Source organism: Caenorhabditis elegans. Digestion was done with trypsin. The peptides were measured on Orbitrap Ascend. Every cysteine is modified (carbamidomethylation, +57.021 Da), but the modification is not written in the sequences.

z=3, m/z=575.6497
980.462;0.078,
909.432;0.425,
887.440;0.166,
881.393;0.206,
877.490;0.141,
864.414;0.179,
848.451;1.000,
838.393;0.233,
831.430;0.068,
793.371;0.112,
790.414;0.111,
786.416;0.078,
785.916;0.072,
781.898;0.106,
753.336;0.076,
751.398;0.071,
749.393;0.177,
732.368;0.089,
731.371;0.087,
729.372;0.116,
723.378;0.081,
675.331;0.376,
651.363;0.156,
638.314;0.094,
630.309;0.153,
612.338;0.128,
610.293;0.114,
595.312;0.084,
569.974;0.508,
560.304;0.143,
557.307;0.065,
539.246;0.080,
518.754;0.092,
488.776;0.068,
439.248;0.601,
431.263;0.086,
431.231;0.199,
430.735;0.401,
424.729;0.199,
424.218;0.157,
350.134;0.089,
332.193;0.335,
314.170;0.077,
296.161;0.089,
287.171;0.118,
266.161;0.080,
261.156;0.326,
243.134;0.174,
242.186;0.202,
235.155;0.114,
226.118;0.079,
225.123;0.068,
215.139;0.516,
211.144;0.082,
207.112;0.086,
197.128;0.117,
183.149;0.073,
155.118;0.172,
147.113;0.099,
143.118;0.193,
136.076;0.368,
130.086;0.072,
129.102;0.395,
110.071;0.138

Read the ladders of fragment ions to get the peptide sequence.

The 3+ precursor at m/z 575.6497 corresponds to a neutral mass of 1723.927 Da.

y ladder from the C-terminus, baseline water + proton = 19.018:
y1 147.113: +128.095 = K
y2 261.156: +114.043 = N
y3 424.218: +163.062 = Y
y4 539.246: +115.028 = D
y5 638.314: +99.068 = V
y6 751.398: +113.084 = L/I
y7 848.451: +97.053 = P
End of the y ladder to MH+: 876.48 = residues left unassigned

b ladder as read from the N-terminus, with a proton (1.007) as the base:
b1 155.118: +154.111 = K with the terminal +26.02
b? 612.338: +457.220 = residues left unassigned
b? 749.393: +137.055 = H
b? 877.490: +128.097 = K

Putting the steps together: (+26.02)-K[457.220 Da]HKPLVDYNK. This is not a full sequence. L stands for leucine or isoleucine, which have the same mass.

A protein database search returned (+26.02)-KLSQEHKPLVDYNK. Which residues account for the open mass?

The gap of 457.220 is LSQE, calculated 457.217.
Its calculated mass is 1723.926 Da, and the precursor gives 1723.927.

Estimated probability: 90%
Peak annotations: H immonium = 110.071; y1-H2O = 129.102; y1-NH3 = 130.086; Y immonium = 136.076; y1 = 147.113; b1 = 155.118; internal-PL-CO = 183.149; internal-PL = 211.144; y2 = 261.156; internal-HK = 266.161; y3 = 424.218; y7++ = 424.729; b7-NH3++ = 430.735; b7++ = 439.248; y8++ = 488.776; y4 = 539.246; y9++ = 557.307; prec-NH3+++ = 569.974; b5-NH3 = 595.312; b5 = 612.338; y5 = 638.314; b11++ = 651.363; y12++ = 729.372; b6-NH3 = 732.368; b6 = 749.393; y6 = 751.398; y13++ = 785.916; y13++ isotope = 786.416; y7-NH3 = 831.430; y7 = 848.451; b7 = 877.490